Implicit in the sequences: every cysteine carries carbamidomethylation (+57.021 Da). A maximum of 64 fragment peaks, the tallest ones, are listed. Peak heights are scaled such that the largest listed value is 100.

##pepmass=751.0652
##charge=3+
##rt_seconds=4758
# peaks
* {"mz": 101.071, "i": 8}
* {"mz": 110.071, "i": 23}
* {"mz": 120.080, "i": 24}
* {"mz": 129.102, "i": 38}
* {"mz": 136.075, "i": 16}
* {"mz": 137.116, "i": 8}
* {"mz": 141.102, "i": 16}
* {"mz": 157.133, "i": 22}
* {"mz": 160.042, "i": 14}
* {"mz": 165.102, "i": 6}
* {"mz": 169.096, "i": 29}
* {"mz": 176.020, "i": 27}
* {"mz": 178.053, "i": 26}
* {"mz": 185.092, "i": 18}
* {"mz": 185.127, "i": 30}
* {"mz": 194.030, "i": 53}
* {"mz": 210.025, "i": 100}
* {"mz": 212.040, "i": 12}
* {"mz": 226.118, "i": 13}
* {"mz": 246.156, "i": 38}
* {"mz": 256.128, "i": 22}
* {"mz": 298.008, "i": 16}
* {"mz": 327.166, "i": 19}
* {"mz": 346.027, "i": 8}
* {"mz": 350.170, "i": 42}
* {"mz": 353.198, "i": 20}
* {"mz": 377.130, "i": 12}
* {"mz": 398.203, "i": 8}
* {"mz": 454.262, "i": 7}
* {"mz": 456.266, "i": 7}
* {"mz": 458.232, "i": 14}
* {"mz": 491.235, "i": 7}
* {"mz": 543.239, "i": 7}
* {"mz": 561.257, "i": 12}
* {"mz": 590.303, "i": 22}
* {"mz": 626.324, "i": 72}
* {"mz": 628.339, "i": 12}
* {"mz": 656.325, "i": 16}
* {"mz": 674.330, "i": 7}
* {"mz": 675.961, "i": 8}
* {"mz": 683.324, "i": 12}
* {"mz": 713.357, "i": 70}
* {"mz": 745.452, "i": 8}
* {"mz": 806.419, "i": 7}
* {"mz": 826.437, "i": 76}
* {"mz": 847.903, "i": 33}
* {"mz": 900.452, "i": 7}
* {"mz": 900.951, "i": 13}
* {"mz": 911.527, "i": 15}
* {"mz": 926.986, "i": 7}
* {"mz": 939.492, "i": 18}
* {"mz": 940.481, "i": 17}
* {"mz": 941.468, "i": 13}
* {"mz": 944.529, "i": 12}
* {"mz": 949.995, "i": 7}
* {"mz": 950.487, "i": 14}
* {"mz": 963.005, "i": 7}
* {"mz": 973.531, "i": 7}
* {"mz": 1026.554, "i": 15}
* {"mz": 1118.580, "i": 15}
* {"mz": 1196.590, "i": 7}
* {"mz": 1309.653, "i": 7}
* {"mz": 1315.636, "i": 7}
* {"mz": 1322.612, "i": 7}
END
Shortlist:
#1 [Carbamyl]-Q[Deamidated]PGLRRALSSDSILSPAPDAR (0.80)
#2 [Carbamyl]-QPGLRRALSSDSILSPAPDAR isolated at M+1 (0.10)
The extra dalton could be deamidation or an isotope peak.
Protein match: Mitotic interactor and substrate of PLK1 (MISP, Q8IVT2)
Taxon: Homo sapiens
Precursor neutral mass: 2250.174 Da
Annotated peaks (first sequence):
- 826.437: y8
- 626.324: y6
- 713.357: y7
- 246.156: y2
- 256.128: int. SPA
- 1026.554: y10
- 458.232: y4
- 377.130: int. SSDS
- 1315.636: y13
- 806.419: b7-NH3

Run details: Sample species: Homo sapiens. Recorded for this sample: material: UPS1 protein standard spike-in; dose: 600 fmol UPS1; method: Q Exactive shotgun LC-MS/MS. These are HCD spectra.